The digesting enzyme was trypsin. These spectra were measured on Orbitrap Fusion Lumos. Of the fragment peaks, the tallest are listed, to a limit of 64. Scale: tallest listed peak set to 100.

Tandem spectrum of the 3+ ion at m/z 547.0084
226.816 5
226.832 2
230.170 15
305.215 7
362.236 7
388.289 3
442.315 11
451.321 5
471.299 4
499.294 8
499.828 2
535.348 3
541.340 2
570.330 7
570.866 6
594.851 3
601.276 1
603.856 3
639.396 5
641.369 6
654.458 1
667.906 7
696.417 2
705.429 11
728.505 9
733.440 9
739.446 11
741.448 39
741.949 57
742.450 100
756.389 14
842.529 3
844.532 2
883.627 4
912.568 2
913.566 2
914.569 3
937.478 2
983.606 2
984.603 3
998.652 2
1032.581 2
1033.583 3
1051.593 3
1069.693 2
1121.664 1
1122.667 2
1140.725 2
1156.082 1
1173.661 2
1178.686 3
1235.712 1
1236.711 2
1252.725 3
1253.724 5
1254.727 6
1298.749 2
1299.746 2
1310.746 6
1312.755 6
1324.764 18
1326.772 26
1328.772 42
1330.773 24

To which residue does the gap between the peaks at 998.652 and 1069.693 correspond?
The observed gap, 71.041, agrees with the residue mass of alanine (A), 71.037.

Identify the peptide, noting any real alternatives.
(+304.21)-GHAADK(+304.21)K(+304.21) 99%

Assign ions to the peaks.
{"y1 +K(+304.21)": 451.321, "y2 +K(+304.21)": 883.627, "y2^2+": 442.315, "y3 +D": 998.652, "y3^2+": 499.828, "y4 +A": 1069.693, "y4^2+": 535.348, "y5 +A": 1140.725, "y5^2+": 570.866, "y6^2+ +H": 639.396, "b1 +(+304.21)-G": 362.236, "b2 +H": 499.294, "b3 +A": 570.330, "b4 +A": 641.369, "b5 +D": 756.389, "b6^2+ +K(+304.21)": 594.851, "a2": 471.299, "parent-NH3^3+": 541.340, "intact tag": 305.215}

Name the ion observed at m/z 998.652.
m/z 998.652 is labelled y3, which refers to the last 3 residues (DKK), charge 1+.

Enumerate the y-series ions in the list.
y1, y2, y3, y4, y5 and y6.

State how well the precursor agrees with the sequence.
Computed m/z 547.0084, giving -0.1 ppm error.

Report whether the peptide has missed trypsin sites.
Cleavage was missed after K6, for a total of 1.